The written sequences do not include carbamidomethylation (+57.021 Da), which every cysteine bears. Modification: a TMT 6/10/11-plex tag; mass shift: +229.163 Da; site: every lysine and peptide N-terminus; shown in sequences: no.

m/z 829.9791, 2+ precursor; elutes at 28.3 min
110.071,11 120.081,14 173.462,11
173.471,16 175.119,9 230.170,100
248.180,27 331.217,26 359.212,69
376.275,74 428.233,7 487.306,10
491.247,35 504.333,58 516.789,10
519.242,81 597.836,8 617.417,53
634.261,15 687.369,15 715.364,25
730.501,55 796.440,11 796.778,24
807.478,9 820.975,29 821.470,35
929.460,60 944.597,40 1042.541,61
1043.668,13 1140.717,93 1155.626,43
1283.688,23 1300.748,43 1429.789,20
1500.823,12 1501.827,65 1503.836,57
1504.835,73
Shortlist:
1. ECPVDVLLQK - 0.99
Mods: only the fixed ones
Molecular formula: C68[13C]8H129N15[15N]2O21S
Precursor error: -2.5 ppm
Cleavages seen: 8 of 9
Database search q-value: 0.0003
Protein: Pentafunctional AROM polypeptide (CTHT_0008860, G0S061)
Protein's organism: Chaetomium thermophilum
Assignments: {"whole tag": 230.17, "a1": 331.22, "b1": 359.21, "y1": 376.28, "y2-NH3": 487.31, "a2": 491.25, "y2": 504.33, "b2": 519.24, "y3": 617.42, "a4": 687.37, "b4": 715.36, "y4": 730.50, "parent-H2O²⁺": 820.98, "parent-NH3²⁺": 821.47, "b6": 929.46, "y6": 944.60, "b7": 1042.54, "y7": 1043.67, "y8": 1140.72, "b8": 1155.63, "b9": 1283.69, "y9": 1300.75}

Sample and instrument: Species of origin: Thermochaetoides thermophila. Recorded for this sample: strain: CGMCC 3.17990; material: mycelium; medium: CCM medium; time: 3 days growth; temperature: 30, 50 and 55 °C mixed in one TMT set; fraction: 1. Digested with trypsin. Note that the data were acquired on Q Exactive Plus with HCD fragmentation.